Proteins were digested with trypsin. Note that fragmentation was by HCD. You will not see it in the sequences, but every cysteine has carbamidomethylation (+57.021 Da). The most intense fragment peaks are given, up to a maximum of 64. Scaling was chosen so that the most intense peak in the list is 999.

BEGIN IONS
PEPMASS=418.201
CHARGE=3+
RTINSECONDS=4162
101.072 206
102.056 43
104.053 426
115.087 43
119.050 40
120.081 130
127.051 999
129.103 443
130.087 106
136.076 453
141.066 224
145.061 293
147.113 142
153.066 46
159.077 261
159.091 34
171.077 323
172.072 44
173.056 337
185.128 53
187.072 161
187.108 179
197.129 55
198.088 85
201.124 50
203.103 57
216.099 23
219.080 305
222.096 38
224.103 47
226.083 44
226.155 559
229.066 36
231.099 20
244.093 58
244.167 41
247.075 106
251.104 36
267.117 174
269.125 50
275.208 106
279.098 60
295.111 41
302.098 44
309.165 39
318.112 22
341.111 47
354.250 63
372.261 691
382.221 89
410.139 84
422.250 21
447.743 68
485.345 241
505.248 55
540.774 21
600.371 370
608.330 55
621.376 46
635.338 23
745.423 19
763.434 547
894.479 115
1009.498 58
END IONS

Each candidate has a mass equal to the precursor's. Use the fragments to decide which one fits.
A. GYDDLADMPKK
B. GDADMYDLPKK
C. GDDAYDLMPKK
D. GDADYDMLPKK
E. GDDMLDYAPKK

B, namely GDADMYDLPKK.

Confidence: 99%
Peaks accounted for:
- 147.11: y1
- 275.21: y2
- 372.26: y3
- 485.35: y4
- 600.37: y5
- 763.43: y6
- 382.22: y6++
- 894.48: y7
- 447.74: y7++
- 1009.50: y8
- 540.77: y9++
- 173.06: b2
- 244.09: b3
- 129.10: y1-H2O
- 130.09: y1-NH3
- 354.25: y3-H2O
- 745.42: y6-H2O
- 226.08: b3-H2O
- 341.11: b4-H2O
- 145.06: a2
- 216.10: a3
- 159.08: DA-CO internal
- 187.07: DA internal
- 219.08: DM-CO internal
- 226.16: PK internal
- 247.08: DM internal
- 251.10: YD-CO internal
- 267.12: MY-CO internal
- 279.10: YD internal
- 295.11: MY internal
- 302.10: DAD internal
- 318.11: ADM internal
- 410.14: DMY internal
- 104.05: immonium M
- 136.08: immonium Y